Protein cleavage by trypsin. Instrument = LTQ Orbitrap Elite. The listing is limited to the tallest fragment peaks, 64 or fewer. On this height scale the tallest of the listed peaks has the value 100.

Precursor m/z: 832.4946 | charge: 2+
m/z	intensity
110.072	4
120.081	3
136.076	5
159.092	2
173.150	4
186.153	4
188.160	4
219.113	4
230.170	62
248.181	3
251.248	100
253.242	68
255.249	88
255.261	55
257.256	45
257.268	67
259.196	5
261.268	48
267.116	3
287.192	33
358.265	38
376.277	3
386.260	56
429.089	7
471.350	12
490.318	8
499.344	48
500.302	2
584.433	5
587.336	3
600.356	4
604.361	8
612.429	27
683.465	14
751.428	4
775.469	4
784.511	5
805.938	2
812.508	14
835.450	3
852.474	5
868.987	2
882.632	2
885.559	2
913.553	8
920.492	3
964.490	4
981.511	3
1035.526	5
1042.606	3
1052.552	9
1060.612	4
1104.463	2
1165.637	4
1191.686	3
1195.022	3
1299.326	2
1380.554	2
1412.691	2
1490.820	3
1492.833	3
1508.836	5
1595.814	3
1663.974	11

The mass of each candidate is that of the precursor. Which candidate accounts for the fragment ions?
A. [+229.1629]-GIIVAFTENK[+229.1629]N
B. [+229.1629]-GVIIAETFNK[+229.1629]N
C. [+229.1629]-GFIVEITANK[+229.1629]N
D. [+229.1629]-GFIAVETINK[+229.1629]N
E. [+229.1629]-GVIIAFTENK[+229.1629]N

Best fit: B
The b and y ion matches total 8 for A, 15 for B, 5 for C, 4 for D and 11 for E.

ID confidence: secure, 99%
Assigned peaks: 490.318 -> y2; 604.361 -> y3; 751.428 -> y4; 852.474 -> y5; 981.511 -> y6; 1052.552 -> y7; 1165.637 -> y8; 287.192 -> b1; 386.260 -> b2; 499.344 -> b3; 612.429 -> b4; 683.465 -> b5; 812.508 -> b6; 913.553 -> b7; 1060.612 -> b8; 587.336 -> y3-NH3; 835.450 -> y5-NH3; 964.490 -> y6-NH3; 1035.526 -> y7-NH3; 1042.606 -> b8-H2O; 259.196 -> a1; 358.265 -> a2; 471.350 -> a3; 584.433 -> a4; 784.511 -> a6; 885.559 -> a7; 1663.974 -> p; 120.081 -> immonium F; 230.170 -> intact tag